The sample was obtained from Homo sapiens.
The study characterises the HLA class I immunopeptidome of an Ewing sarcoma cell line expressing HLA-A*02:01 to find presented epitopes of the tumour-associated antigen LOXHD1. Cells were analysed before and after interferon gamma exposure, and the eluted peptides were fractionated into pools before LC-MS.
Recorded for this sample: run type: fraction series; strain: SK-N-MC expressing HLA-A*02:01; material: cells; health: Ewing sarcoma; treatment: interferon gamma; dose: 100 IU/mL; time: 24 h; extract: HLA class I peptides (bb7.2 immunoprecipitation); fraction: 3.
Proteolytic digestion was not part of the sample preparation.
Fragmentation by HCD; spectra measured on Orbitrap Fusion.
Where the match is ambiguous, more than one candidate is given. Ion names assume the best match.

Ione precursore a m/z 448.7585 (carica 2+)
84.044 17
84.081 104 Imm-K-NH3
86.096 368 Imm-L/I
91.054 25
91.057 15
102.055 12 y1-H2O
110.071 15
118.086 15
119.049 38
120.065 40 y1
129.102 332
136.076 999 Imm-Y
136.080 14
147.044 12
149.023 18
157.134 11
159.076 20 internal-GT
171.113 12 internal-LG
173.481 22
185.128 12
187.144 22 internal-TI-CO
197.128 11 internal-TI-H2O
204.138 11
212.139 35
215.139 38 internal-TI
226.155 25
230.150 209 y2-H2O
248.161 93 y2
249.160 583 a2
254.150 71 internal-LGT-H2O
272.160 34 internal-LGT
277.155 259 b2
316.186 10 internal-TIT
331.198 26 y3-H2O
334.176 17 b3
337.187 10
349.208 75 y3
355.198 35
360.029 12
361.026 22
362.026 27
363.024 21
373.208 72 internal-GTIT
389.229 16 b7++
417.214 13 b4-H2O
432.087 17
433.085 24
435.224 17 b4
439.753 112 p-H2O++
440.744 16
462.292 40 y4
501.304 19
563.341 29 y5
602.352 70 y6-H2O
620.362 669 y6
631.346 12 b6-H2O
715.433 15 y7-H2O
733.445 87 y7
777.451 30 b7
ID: YLGTITKT
Match confidence: 0.99
Modified residues: none
Theoretical neutral mass: 895.5015 Da
Explained intensity: 84%
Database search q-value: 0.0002
Protein match: COP9 signalosome complex subunit 6 (COPS6, Q7L5N1)
Protein positions: 291-298
Protein's organism: Homo sapiens
Precursor neutral mass: 895.502 Da
Order not shown by the fragments: none